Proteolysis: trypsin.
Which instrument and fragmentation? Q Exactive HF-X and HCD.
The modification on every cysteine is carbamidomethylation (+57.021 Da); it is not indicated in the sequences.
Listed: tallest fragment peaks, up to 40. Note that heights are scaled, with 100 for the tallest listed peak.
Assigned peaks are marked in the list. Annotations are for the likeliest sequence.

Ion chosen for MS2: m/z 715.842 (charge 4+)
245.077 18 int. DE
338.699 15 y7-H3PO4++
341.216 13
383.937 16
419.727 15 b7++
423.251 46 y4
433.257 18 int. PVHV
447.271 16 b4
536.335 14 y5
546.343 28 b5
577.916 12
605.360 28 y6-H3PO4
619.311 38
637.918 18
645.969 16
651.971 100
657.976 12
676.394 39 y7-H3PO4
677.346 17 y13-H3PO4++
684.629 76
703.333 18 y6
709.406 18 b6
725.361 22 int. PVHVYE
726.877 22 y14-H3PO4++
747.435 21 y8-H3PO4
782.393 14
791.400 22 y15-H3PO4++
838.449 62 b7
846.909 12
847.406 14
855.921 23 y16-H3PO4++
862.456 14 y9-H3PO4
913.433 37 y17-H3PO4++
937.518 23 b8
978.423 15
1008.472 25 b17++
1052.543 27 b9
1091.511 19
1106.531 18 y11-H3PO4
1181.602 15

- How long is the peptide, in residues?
  The peptide has 25 residues.

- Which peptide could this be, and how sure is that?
  1. LPVHVYEVDEEVDK(+4.03)DEDAAS(+79.97)LGSQK(+4.03) | near certain

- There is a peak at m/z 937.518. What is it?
  At m/z 937.518: b8, corresponding to the first 8 residues (LPVHVYEV), charge 1+.

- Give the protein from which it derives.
  Dedicator of cytokinesis protein 9 (DOCK9, Q9BZ29), residues 148 to 172.